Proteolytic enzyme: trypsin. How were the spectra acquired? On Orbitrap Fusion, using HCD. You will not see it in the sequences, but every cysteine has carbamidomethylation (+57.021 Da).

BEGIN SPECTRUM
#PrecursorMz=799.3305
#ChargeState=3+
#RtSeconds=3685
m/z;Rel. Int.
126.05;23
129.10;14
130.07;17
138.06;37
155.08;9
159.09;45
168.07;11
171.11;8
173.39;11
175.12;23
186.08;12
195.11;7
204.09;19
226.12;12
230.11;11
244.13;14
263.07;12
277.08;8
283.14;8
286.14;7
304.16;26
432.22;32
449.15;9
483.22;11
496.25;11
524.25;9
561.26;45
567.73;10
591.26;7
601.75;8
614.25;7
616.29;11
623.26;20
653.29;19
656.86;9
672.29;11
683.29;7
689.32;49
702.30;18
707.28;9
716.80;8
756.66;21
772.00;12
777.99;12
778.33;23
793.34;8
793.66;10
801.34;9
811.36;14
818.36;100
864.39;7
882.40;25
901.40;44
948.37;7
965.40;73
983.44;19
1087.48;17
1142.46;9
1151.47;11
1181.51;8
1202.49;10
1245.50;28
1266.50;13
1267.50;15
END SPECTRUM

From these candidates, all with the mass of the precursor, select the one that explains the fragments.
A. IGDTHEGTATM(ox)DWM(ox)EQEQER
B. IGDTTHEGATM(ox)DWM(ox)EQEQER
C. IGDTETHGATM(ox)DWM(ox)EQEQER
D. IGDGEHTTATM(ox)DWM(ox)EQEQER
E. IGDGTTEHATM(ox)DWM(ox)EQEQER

IGDTHEGTATM(ox)DWM(ox)EQEQER, labeled A.

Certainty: high, 99%
Matched peaks:
imm. W 159.09
b(2) 171.11
y(1) 175.12
int. GTA 230.11
int. M(ox)D 263.07
int. M(ox)E 277.08
b(3) 286.14
y(2) 304.16
y(3) 432.22
int. M(ox)DW 449.15
b(10)-H2O++ 483.22
a(5) 496.25
b(5) 524.25
y(4) 561.26
y(8)-NH3++ 567.73
b(12)-H2O++ 614.25
b(12)++ 623.26
b(6) 653.29
y(5)-NH3 672.29
y(5) 689.32
y(10)++ 707.28
precursor-CH4SO+++ 777.99
precursor-CH4SO+++ M+1 778.33
precursor-NH3+++ 793.66
y(6)-NH3 801.34
b(8) 811.36
y(6) 818.36
b(9)-H2O 864.39
b(9) 882.40
y(7)-CH4SO 901.40
y(7)-NH3 948.37
y(7) 965.40
b(10) 983.44
y(8)-CH4SO 1087.48
y(8) 1151.47
b(12)-CH4SO 1181.51
b(12) 1245.50
y(9) 1266.50
y(9) M+1 1267.50